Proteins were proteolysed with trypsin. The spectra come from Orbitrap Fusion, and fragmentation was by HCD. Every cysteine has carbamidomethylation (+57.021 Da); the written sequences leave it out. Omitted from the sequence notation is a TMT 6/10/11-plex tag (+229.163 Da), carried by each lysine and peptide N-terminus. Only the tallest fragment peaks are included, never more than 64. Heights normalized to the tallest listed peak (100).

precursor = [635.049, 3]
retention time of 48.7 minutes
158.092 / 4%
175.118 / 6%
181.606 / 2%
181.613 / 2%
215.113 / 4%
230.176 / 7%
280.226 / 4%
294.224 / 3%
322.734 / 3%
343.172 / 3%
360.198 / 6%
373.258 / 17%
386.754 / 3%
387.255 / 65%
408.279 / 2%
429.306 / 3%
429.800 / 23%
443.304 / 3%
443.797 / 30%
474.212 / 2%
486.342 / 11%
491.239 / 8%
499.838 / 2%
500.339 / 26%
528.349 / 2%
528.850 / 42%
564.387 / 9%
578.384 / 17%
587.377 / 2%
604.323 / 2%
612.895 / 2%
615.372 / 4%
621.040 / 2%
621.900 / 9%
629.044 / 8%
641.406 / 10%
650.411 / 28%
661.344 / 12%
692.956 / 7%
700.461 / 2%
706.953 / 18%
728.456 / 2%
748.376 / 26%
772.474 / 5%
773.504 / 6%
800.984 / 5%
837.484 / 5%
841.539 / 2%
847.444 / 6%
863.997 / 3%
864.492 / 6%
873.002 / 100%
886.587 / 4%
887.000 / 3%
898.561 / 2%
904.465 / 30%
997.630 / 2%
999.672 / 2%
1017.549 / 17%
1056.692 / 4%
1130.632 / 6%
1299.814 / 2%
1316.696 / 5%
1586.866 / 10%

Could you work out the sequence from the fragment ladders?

In neutral form, the 3+ precursor at m/z 635.049 has a mass of 1902.125 Da.

y series (read from the C-terminus; start 19.018, water plus a proton):
y1 175.118: +156.100 = R
y(n) 360.198: +185.080 = a gap, perhaps A + N, or G + Q
y(n) 491.239: +131.041 = M
y(n) 604.323: +113.084 = L/I
y(n) 661.344: +57.021 = G
y(n) 748.376: +87.032 = S
y(n) 847.444: +99.068 = V
y(n) 904.465: +57.021 = G
y(n) 1017.549: +113.084 = L/I
y(n) 1130.632: +113.083 = L/I
y(n) 1316.696: +186.064 = a gap, perhaps W, or A + D, or E + G
Mass difference, last y ion to MH+: 586.44 = K(+229.16) with the terminal +229.16

From a start of one proton (1.007), the b ions read from the N-terminal end:
b(n) 773.504: +772.497 = a gap, perhaps K(+229.16) + W, after taking off the terminal +229.16
b(n) 886.587: +113.083 = L/I
b(n) 999.672: +113.085 = L/I
b(n) 1056.692: +57.020 = G
b(n) 1299.814: +243.122 = a gap, perhaps R + S

Partial sequence: K<gap 186.064>LLGVSGLM<gap 185.080>R. Read L as L or I.

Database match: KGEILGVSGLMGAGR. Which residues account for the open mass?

GE weighs 186.064, for the gap of 186.064.
GAG weighs 185.080, for the gap of 185.080.
The whole peptide comes to 1902.113 Da, against 1902.125 measured.

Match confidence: confident, 99%
Assigned peaks:
175.118,y1
360.198,y4
491.239,y5
604.323,y6
661.344,y7
748.376,y8
847.444,y9
904.465,y10
1017.549,y11
1130.632,y12
1316.696,y14
294.224,b1(2+)
322.734,b2(2+)
773.504,b3
387.255,b3(2+)
886.587,b4
443.797,b4(2+)
999.672,b5
500.339,b5(2+)
1056.692,b6
528.850,b6(2+)
578.384,b7(2+)
621.900,b8(2+)
1299.814,b9
650.411,b9(2+)
706.953,b10(2+)
772.474,b11(2+)
800.984,b12(2+)
158.092,y1-17
215.113,y2-17
343.172,y4-17
474.212,y5-17
612.895,b8-18(2+)
641.406,b9-18(2+)
629.044,prec-18(3+)